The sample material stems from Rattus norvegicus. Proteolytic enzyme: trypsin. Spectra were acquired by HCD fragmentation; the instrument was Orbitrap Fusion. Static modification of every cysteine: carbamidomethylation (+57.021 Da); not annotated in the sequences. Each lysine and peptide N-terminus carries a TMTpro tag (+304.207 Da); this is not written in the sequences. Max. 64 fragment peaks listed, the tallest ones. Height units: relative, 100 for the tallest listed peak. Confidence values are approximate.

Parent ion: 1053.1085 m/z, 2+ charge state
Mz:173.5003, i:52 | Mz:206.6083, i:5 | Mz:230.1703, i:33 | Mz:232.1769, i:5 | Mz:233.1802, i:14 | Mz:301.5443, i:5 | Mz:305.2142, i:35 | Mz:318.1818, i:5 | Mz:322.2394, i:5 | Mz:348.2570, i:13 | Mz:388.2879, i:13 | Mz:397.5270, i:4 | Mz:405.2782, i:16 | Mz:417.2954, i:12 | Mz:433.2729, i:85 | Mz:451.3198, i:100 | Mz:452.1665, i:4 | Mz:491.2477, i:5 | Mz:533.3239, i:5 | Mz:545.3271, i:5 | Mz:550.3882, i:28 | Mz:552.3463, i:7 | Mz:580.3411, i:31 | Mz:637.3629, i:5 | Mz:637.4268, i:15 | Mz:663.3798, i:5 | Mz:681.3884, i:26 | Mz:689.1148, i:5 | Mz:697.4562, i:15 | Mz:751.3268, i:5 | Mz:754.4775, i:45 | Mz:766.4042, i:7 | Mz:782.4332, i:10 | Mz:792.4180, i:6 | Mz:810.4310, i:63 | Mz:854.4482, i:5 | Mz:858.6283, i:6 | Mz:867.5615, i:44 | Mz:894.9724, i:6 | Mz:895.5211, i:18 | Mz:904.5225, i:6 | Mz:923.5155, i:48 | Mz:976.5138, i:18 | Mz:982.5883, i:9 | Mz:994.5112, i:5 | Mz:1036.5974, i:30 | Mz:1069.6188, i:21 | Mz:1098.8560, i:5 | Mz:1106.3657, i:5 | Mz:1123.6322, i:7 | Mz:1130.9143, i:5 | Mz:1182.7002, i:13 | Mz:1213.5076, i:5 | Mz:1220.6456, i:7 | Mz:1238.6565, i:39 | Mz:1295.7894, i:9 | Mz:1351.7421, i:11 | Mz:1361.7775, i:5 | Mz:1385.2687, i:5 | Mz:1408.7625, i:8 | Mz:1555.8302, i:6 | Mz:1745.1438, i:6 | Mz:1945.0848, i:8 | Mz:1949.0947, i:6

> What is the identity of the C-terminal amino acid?
K (lysine).

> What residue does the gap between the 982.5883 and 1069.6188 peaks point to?
The gap comes to 87.0305. The residue that fits is serine (S), residue mass 87.0320.

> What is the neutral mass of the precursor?
That works out to 2104.202 Da: (m/z − 1.00728) × 2.

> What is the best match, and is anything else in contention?
QFTELLSDIGFVK (secure)

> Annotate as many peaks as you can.
305.2142 → cleaved tag
318.1818 → int. IGF
405.2782 → a1
433.2729 → b1
451.3198 → y1
491.2477 → int. FTEL
550.3882 → y2
552.3463 → a2
580.3411 → b2
663.3798 → b3-H2O
681.3884 → b3
697.4562 → y3
754.4775 → y4
782.4332 → a4
792.4180 → b4-H2O
810.4310 → b4
867.5615 → y5
895.5211 → a5
923.5155 → b5
982.5883 → y6
1036.5974 → b6
1069.6188 → y7
1123.6322 → b7
1182.7002 → y8
1220.6456 → b8-H2O
1238.6565 → b8
1295.7894 → y9
1351.7421 → b9
1408.7625 → b10
1555.8302 → b11

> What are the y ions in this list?
y1, y2, y3, y4, y5, y6, y7, y8 and y9.

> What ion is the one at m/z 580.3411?
m/z 580.3411 is labelled b2, which refers to the first 2 residues (QF), charge 1+.